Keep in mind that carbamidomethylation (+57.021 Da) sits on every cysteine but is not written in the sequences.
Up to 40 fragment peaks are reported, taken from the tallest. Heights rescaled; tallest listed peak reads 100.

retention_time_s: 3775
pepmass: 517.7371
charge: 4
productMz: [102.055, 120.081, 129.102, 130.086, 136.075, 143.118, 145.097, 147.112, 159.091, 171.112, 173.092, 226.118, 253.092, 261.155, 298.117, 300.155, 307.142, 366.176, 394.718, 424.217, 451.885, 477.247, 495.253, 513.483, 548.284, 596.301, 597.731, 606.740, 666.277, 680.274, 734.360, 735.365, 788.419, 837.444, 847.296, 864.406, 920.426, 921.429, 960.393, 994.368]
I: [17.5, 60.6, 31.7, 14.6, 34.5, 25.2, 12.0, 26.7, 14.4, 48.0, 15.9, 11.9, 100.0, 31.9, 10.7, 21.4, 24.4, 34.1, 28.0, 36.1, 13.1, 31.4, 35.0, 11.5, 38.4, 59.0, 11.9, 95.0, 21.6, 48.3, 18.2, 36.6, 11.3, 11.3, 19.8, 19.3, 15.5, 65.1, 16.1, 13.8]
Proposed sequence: DHISEDERDDFLTAYNK
Estimated confidence: 0.99
Mods: none | Elemental formula: C88H130N24O34 | Calculated monoisotopic mass: 2066.9181 Da | Explained intensity: 59% | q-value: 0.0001 | Measured neutral mass: 2066.919 Da
Peak assignments:
| m/z | ion |
|---|---|
| 102.06 | E immonium |
| 120.08 | F immonium |
| 129.10 | y1-H2O |
| 130.09 | y1-NH3 |
| 136.08 | Y immonium |
| 145.10 | internal-TA-CO |
| 147.11 | y1 |
| 173.09 | internal-TA |
| 253.09 | b2 |
| 261.16 | y2 |
| 366.18 | b3 |
| 424.22 | y3 |
| 477.25 | y4-H2O |
| 495.25 | y4 |
| 513.48 | parent-NH3^4 |
| 596.30 | y5 |
| 597.73 | b10-H2O^2 |
| 606.74 | b10^2 |
| 680.27 | b11^2 |

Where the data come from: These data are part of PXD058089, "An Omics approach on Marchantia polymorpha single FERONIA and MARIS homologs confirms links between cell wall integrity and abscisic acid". Sample origin: Marchantia polymorpha. Conditions of this sample: run type: fraction series; material: thallus with rhizoids; pooled conditions: Tak-1, Tak-2, Mpfer-1, Mpmri-1; extract: strong cation exchange fractionation; fraction: SCX fraction 7. Digested with trypsin. Mass spectrometer: Q Exactive Plus. Fragmentation method: HCD.